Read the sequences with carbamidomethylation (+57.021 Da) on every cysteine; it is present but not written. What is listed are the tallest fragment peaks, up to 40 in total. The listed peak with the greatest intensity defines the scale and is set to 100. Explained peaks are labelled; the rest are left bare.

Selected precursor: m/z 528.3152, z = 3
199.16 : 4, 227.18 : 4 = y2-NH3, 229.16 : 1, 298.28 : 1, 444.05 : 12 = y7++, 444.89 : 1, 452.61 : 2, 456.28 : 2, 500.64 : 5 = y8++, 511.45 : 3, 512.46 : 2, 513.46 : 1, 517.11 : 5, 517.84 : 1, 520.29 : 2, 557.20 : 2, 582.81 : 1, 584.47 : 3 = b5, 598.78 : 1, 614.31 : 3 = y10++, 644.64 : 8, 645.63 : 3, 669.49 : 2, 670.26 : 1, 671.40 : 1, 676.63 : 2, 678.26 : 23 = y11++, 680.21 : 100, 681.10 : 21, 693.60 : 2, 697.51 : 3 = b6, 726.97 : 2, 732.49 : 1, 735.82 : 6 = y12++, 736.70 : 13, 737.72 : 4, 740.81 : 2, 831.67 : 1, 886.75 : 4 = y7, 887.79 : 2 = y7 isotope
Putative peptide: LDQNLIPIYIRPK [0.99]
Chemical formula: C74H123N19O19; Error: -0.3 ppm; Bonds covered: 5 of 12; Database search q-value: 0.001; Measured neutral mass: 1581.924 Da; Stretches of unproven order: N4-L5, P7-K13

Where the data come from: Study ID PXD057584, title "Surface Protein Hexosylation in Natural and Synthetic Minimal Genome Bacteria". The study covers Mycoplasmoides genitalium G37 and Mycoplasma mycoides subsp. capri str. GM12. Sample conditions: strain: JCVI-Syn3A; material: membrane-enriched cell fraction; genotype: synthetic minimal genome; medium: SP4 medium with 3 mg/mL maltose; time: stationary phase; extract: trypsin/Lys-C digest, C18 cleanup. Protease for the digest: trypsin. The measurements were made on LTQ Orbitrap Velos Pro. The fragment scans are low resolution (about ±0.5 m/z).